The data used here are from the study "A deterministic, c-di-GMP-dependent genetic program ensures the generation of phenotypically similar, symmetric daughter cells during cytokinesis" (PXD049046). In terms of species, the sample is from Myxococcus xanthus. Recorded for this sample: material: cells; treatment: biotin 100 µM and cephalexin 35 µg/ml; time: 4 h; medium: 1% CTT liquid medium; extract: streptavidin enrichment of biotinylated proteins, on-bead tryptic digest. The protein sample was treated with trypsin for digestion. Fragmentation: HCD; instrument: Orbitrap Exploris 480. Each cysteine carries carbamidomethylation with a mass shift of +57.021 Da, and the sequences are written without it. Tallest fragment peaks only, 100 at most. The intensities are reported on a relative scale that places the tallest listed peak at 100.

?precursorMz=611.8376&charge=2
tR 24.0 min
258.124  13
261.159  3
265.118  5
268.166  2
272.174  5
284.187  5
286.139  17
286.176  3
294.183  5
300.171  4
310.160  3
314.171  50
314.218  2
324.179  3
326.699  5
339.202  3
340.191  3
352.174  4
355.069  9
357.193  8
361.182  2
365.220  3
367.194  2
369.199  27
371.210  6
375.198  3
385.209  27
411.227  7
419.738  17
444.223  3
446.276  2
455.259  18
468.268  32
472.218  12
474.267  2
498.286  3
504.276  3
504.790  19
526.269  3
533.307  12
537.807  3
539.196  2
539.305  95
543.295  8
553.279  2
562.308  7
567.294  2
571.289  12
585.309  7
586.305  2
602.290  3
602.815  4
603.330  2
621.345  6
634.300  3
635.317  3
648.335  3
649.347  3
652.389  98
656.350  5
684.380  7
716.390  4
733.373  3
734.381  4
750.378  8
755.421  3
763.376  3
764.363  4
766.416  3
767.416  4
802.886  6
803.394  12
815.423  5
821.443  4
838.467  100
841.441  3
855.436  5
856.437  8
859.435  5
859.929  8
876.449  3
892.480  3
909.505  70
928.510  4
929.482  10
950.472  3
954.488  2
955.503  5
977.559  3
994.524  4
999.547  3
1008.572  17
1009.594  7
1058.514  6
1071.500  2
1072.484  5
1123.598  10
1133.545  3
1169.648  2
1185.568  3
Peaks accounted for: y3 at 369.199 | y4 at 468.268 | y5 at 539.305 | y6 at 652.389 | y6^2 at 326.699 | y7 at 838.467 | y7^2 at 419.738 | y8 at 909.505 | y8^2 at 455.259 | y9 at 1008.572 | y9^2 at 504.790 | y10 at 1123.598 | y10^2 at 562.308 | b3 at 314.171 | b4 at 385.209 | b5 at 571.289 | b6 at 684.380 | y3-NH3 at 352.174 | y7-NH3 at 821.443 | y7-NH3^2 at 411.227 | y8-NH3 at 892.480 | b4-H2O at 367.194 | b5-H2O at 553.279 | a3 at 286.176 | a5 at 543.295 | prec-NH3^2 at 603.330 | AW internal at 258.124 | WL-CO internal at 272.174 | DVA internal at 286.139 | WL internal at 300.171 | VAW internal at 357.193 | AWL internal at 371.210 | DVAW internal at 472.218
Top hit: VDVAWLAVHGR
ID confidence: 0.99
Modified residues: none | Monoisotopic mass: 1221.6618 Da | Explained intensity: 72% | Cleavages seen: 8 of 10 | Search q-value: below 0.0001 | From protein: D-alanine--D-alanine ligase (ddl, A0A7Y4MR59) | Species: Myxococcus xanthus | Neutral mass: 1221.661 Da